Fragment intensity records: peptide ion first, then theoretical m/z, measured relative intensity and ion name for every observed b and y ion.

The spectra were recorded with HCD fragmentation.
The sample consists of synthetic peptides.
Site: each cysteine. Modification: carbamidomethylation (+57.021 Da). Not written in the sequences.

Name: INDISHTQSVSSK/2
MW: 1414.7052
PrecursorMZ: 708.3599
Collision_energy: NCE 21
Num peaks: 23
147.113 9 y1
228.134 12 b2
234.145 18 y2
321.177 45 y3
343.161 63 b3
456.245 33 b4
480.741 6 y9^2
507.277 20 y5
537.283 23 y10^2
543.277 9 b5
594.796 51 y11^2
635.336 11 y6
651.818 61 y12^2
680.336 27 b6
736.384 30 y7
781.384 15 b7
873.442 36 y8
909.442 17 b8
960.474 100 y9
1073.559 15 y10
1095.543 20 b10
1182.575 12 b11
1188.585 16 y11

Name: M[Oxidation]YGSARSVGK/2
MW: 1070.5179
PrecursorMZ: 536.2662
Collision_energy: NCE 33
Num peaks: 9
147.113 34 y1
204.134 23 y2
311.106 14 b2
462.749 7 y9^2
617.373 13 y6
704.405 20 y7
761.426 100 y8
868.398 8 b8
924.490 29 y9

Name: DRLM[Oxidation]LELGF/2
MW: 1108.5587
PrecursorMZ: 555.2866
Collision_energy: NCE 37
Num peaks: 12
166.086 100 y1
223.108 60 y2
266.631 6 b4^2
272.135 6 b2
336.192 5 y3
385.219 7 b3
387.694 3 b6^2
532.255 27 b4
645.339 25 b5
774.381 87 b6
887.466 17 b7
944.487 20 b8

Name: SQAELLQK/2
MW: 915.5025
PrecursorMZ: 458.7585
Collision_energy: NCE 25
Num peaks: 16
147.113 6 y1
216.098 54 b2
275.171 7 y2
287.135 8 b3
315.695 1 y5^2
351.213 1 y6^2
388.255 7 y3
415.243 3 y7^2
416.178 2 b4
501.340 9 y4
529.262 2 b5
630.382 16 y5
642.346 1 b6
701.419 100 y6
770.404 1 b7
829.478 1 y7

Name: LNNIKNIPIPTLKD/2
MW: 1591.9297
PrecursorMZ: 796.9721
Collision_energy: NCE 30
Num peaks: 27
134.045 2 y1
228.134 29 b2
262.140 39 y2
342.177 48 b3
375.224 15 y3
454.272 9 b8^2
455.261 15 b4
476.271 7 y4
559.340 2 b10^2
569.845 3 y10^2
573.324 100 y5
583.356 6 b5
626.387 3 y11^2
683.409 10 y12^2
697.399 15 b6
740.430 14 y13^2
783.461 48 y7
810.483 41 b7
896.545 8 y8
907.536 8 b8
1010.588 17 y9
1020.620 44 b9
1138.683 33 y10
1218.720 7 b11
1251.767 5 y11
1331.805 8 b12
1365.810 3 y12